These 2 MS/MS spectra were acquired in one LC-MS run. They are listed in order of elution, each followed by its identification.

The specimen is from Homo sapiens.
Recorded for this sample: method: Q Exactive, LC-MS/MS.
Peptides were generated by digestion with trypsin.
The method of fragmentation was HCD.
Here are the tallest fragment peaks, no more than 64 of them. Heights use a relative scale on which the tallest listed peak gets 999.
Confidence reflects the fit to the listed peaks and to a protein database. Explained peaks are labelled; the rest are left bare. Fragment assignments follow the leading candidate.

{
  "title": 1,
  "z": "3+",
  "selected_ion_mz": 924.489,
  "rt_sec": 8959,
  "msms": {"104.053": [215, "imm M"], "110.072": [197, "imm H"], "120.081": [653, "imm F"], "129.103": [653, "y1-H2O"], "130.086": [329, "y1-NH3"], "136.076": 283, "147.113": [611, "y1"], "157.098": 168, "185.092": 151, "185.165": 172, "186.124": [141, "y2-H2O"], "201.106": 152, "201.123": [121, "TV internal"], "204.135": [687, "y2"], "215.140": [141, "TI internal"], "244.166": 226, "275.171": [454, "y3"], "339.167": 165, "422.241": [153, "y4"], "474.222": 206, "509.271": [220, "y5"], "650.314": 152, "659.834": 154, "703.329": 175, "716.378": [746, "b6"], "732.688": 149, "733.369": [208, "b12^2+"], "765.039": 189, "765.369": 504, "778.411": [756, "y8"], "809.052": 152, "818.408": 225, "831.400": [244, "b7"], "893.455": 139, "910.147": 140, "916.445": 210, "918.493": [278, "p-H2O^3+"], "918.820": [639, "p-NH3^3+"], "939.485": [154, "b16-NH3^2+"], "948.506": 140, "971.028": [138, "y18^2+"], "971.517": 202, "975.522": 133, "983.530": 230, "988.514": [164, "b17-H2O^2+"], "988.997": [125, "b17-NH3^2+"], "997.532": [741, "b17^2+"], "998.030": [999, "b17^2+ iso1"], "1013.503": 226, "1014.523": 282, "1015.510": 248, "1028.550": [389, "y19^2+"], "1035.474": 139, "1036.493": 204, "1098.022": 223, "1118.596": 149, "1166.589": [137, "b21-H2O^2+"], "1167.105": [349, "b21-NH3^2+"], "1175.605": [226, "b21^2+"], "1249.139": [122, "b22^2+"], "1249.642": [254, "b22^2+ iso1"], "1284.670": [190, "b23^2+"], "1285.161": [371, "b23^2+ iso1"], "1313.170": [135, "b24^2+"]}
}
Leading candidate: VMRTIDDRIVHELNTTVPTASFAGK
Probability correct: 90%
Modifications: none | Chemical formula: C120H199N35O38S | Bond coverage: 9 of 24 | Protein's organism: Homo sapiens | Measured neutral mass: 2770.445 Da | Residues the ladder does not order: V1-D6, R8-E12, L13-V17, P18-A20

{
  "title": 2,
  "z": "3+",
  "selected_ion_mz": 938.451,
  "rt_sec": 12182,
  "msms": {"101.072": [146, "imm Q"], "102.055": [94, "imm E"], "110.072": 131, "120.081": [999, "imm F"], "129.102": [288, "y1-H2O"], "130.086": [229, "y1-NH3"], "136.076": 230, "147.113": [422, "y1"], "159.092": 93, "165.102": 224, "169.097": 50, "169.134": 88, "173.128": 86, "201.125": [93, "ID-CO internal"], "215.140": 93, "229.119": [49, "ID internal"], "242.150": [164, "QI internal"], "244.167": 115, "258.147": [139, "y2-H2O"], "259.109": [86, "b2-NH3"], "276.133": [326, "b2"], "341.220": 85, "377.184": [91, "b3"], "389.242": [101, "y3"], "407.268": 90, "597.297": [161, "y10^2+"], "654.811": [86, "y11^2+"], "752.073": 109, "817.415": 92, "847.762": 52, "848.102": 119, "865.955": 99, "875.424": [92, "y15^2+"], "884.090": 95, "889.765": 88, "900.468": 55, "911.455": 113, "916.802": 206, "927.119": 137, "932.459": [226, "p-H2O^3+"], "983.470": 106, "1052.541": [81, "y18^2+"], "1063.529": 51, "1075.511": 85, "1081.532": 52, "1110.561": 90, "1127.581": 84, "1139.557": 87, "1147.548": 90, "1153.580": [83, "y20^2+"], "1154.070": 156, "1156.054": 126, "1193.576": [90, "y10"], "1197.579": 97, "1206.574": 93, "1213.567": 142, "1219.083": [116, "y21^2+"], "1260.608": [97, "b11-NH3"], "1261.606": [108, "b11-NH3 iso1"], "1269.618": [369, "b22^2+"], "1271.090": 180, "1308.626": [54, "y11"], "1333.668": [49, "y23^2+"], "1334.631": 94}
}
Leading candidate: FQTMSDQIIGRIDDMSSRIDDLEK
Probability correct: 90%
Modifications: none | Chemical formula: C117H193N33O43S2 | Bond coverage: 11 of 23 | Protein's organism: Homo sapiens | Measured neutral mass: 2812.331 Da | Residues the ladder does not order: S5-D6, Q7-I9, G10-D13, M15-D21